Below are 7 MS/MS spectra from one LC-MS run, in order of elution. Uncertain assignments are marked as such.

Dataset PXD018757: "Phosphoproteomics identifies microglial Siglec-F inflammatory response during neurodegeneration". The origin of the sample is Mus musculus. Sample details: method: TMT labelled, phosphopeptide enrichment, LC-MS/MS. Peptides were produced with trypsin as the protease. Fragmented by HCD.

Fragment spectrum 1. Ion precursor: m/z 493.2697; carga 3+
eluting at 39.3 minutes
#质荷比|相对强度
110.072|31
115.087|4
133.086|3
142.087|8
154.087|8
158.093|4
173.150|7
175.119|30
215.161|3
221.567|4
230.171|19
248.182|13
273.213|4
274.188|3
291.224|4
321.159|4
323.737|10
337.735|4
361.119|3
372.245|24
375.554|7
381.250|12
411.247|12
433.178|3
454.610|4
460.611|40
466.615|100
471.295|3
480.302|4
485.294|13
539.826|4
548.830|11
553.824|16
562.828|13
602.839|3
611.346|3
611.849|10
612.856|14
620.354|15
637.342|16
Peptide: [+229.1629]-SK[+229.1629]S[+79.9663]PEHVR
Conf.: 0.80
Matched peaks:
110.072,immonium H
158.093,y1-NH3
175.119,y1
230.171,whole tag
274.188,y2
337.735,b2²⁺
372.245,b3-H3PO4²⁺
411.247,y3
460.611,precursor-H3PO4³⁺
485.294,b5-H3PO4²⁺
553.824,b6-H3PO4²⁺
637.342,y5

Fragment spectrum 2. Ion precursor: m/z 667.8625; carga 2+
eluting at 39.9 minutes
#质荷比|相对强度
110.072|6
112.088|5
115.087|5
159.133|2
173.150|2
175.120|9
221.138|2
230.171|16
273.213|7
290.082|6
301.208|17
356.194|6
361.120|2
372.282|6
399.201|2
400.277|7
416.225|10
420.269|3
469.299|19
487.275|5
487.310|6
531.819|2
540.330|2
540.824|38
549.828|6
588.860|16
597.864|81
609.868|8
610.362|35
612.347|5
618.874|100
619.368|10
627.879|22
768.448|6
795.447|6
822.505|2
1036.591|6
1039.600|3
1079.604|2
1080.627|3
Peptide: [+229.1629]-AVS[+79.9663]PVRPSGR
Conf.: 0.70
Matched peaks:
112.088,immonium R-NH3
175.120,y1
230.171,whole tag
273.213,a1
301.208,b1
372.282,a2
399.201,y4-NH3
400.277,b2
416.225,y4
469.299,b3-H3PO4
531.819,b9-H3PO4²⁺
618.874,precursor-H3PO4²⁺
768.448,y7

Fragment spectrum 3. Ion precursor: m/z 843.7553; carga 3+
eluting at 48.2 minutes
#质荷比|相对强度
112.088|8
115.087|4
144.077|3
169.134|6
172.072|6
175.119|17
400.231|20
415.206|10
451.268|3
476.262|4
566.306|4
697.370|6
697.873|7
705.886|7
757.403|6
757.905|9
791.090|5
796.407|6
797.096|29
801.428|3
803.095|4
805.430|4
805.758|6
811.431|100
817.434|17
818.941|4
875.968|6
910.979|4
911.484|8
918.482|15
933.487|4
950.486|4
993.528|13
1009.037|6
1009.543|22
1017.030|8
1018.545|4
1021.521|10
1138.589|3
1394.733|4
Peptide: no reliable match

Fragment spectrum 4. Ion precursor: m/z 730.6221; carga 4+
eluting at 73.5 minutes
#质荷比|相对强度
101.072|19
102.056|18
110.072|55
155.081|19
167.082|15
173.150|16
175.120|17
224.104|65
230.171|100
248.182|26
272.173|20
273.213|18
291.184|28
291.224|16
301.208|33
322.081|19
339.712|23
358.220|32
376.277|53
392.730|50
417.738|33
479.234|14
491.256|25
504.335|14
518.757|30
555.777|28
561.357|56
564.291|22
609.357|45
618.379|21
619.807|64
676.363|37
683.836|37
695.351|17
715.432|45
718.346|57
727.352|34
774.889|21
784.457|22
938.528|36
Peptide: unassigned

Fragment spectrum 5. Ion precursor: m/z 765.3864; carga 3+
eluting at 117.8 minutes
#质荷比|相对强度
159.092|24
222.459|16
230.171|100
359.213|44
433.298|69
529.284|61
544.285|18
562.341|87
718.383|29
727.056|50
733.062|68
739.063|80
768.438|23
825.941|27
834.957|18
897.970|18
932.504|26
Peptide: unidentified

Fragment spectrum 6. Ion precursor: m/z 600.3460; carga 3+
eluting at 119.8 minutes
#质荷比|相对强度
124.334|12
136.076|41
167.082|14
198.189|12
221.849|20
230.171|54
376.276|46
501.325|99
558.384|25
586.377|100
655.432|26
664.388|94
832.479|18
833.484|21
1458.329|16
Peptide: [+229.1629]-SALYPALTPS[+79.9663]IK[+229.1629]
Conf.: 0.80
Also possible: [+229.1629]-SALYPALT[+79.9663]PSIK[+229.1629], probability 0.10
Localization is not certain.
Matched peaks, assuming the first:
136.076,immonium Y
230.171,whole tag
376.276,y1
501.325,b3
558.384,y3-H3PO4
655.432,y4-H3PO4
664.388,b4
832.479,b6

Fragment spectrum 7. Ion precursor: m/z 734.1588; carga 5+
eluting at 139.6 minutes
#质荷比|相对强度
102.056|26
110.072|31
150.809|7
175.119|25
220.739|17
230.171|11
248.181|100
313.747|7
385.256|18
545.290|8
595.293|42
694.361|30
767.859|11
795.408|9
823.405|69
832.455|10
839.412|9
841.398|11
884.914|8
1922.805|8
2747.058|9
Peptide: none found